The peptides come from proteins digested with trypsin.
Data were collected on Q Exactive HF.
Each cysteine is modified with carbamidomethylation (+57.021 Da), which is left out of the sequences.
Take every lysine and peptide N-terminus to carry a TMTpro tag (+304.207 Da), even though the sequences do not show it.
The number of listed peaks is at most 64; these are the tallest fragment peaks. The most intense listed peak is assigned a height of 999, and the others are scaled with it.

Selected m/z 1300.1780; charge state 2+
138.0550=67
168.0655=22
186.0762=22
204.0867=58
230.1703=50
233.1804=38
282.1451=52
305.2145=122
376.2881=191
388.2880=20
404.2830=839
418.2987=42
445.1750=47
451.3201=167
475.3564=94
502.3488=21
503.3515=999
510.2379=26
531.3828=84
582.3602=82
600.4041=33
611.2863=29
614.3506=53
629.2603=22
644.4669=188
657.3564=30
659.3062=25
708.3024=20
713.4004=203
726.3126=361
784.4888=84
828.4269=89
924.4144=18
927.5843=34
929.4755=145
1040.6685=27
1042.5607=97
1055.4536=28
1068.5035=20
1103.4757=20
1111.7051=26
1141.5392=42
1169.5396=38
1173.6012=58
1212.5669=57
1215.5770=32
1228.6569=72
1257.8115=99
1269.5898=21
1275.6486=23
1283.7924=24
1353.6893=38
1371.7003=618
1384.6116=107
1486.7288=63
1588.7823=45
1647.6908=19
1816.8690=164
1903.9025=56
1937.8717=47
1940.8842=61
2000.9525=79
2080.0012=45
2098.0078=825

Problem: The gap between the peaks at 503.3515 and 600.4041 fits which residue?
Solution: That is a gap of 97.0526, so it matches proline (P) (residue mass 97.0528).

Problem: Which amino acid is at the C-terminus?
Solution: K, that is, lysine.

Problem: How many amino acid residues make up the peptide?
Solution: The peptide has 18 residues.

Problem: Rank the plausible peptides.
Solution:
  VVPPSPMTDPTMLTDMMK: 99%

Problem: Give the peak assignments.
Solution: {"451.3201": "y1 +K", "582.3602": "y2 +M", "713.4004": "y3 +M", "828.4269": "y4 +D", "929.4755": "y5 +T", "1042.5607": "y6 +L", "1173.6012": "y7 +M", "1371.7003": "y9 +PT", "1486.7288": "y10 +D", "404.2830": "b1 +V", "503.3515": "b2 +V", "600.4041": "b3 +P", "784.4888": "b5 +PS", "1228.6569": "b9", "1353.6893": "y9-H2O", "376.2881": "a1", "475.3564": "a2", "282.1451": "PPS internal", "445.1750": "PMTD internal", "510.2379": "PPSPM internal", "611.2863": "PPSPMT internal", "629.2603": "PSPMTD internal", "659.3062": "PTMLTD internal", "305.2145": "whole tag"}

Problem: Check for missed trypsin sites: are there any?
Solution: The peptide contains none.